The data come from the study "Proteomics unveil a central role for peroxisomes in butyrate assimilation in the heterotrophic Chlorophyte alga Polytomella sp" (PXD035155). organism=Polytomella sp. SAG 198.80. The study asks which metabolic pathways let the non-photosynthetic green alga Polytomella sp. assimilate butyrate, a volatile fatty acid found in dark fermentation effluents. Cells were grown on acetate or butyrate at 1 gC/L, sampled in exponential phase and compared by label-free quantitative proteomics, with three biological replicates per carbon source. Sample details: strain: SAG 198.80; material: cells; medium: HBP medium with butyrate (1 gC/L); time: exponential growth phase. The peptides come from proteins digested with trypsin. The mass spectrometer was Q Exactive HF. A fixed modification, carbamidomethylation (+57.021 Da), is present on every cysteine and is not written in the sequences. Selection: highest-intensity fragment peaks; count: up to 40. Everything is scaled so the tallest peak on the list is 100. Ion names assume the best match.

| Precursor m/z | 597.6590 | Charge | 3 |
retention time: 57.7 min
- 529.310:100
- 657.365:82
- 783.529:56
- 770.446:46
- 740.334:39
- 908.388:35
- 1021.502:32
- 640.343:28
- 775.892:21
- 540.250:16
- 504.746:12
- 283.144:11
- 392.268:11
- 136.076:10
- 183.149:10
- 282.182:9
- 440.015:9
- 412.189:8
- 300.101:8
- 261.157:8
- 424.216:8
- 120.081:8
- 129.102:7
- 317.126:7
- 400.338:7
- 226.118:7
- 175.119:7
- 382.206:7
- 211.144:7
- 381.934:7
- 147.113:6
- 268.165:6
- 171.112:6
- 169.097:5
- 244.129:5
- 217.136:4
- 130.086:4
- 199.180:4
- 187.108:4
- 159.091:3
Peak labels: 120.081 (imm(F)), 136.076 (imm(Y)), 169.097 (int(PA)), 175.119 (y1), 183.149 (int(LP-CO)), 211.144 (int(LP)), 268.165 (int(GPL)), 282.182 (int(LPA)), 283.144 (a2), 317.126 (int(QGM)), 529.310 (y5), 640.343 (y6-NH3), 657.365 (y6), 740.334 (b6), 770.446 (y7), 1021.502 (b9)
Candidate: FYQGMLPALLQGPLSR
Assignment confidence: very likely, 90%
Close rivals: -
PTMs: none
Formula: C83H131N21O21S
Precursor error: +0.1 ppm
Protein: Mitochondrial carrier protein (PPAR00522_LOCUS7748, A0A7S0UTU9)